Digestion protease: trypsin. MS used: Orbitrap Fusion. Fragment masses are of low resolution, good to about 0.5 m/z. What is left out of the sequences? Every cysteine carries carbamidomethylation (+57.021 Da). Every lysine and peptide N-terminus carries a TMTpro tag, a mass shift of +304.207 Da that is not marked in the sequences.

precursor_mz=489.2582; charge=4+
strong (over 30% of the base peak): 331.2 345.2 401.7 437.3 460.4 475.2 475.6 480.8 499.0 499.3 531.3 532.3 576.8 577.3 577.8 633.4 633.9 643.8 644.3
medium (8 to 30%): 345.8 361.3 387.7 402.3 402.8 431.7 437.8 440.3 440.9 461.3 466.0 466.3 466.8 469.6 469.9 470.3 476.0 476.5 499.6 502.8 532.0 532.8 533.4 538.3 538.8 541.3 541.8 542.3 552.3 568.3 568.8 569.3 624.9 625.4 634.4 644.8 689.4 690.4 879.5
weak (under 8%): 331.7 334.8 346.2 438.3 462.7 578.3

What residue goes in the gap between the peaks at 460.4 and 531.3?
Observed 70.9, residue mass 71.0, matched to alanine (A).

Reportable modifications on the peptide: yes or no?
No, nothing to report.

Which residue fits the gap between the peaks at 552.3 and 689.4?
Here the gap is 137.1, a match for histidine (H) with its residue mass of 137.1.

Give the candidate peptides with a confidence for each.
SCHLAMAPNHAVVSR
Estimated confidence: 0.99
Runners-up: none in contention

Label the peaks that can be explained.
334.8: y6^2, 345.2: b3^2, 361.3: y3, 401.7: b4^2, 437.3: b5^2, 440.3: y8^2, 460.4: y4, 461.3: y4 13C, 476.0: y9^2, 499.3: b11^3, 502.8: b6^2, 531.3: y5, 538.3: b7^2, 541.3: y10^2, 552.3: b2, 576.8: y11^2, 633.4: y12^2, 643.8: b9^2, 689.4: b3, 690.4: b3 13C, 879.5: y8

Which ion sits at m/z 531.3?
The signal at m/z 531.3 is annotated y5: the last 5 residues (AVVSR), charge 1+.

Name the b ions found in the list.
b2, b3, b4, b5, b6, b7, b9 and b11.

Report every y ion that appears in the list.
y3, y4, y5, y6, y8, y9, y10, y11 and y12.